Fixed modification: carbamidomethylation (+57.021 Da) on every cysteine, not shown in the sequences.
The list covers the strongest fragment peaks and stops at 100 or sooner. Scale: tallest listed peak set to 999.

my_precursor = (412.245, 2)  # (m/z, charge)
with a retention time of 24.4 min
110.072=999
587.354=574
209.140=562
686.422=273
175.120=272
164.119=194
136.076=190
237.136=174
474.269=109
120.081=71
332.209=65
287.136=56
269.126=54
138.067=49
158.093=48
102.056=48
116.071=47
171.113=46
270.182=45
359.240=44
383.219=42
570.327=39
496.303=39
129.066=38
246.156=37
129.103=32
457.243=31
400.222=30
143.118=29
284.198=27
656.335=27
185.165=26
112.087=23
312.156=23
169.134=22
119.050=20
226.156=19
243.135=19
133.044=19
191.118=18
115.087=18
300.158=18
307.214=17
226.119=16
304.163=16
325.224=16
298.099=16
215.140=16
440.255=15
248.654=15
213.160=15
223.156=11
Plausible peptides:
1) HVLGLER (prob. 0.99)
Mods: none
Elemental formula: C36H62N12O10
Monoisotopic mass: 822.4712 Da
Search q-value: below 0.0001
Protein match: CTP synthase (pyrG, A0AA87NRH1)
Protein positions: 397-403
Residues the ladder does not order: G4-L5
Labelled peaks: immonium H = 110.072; y5 = 587.354; a2 = 209.140; y6 = 686.422; y1 = 175.120; b2 = 237.136; y4 = 474.269; b3-18 = 332.209; y2-17 = 287.136; y1-17 = 158.093; immonium E = 102.056; internal LG = 171.113; internal VLG = 270.182; y5-17 = 570.327; y4-17 = 457.243; y3-17 = 400.222; internal LG-28 = 143.118; internal LGL = 284.198; internal VL-28 = 185.165; immonium R-17 = 112.087; internal LE = 243.135; internal GLE = 300.158; y2 = 304.163; internal LE-28 = 215.140; internal VL = 213.160

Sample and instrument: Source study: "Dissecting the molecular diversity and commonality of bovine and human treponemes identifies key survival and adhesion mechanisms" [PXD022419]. Experimental condition: material: cell pellet. Proteolysis: trypsin. MS used: Q Exactive.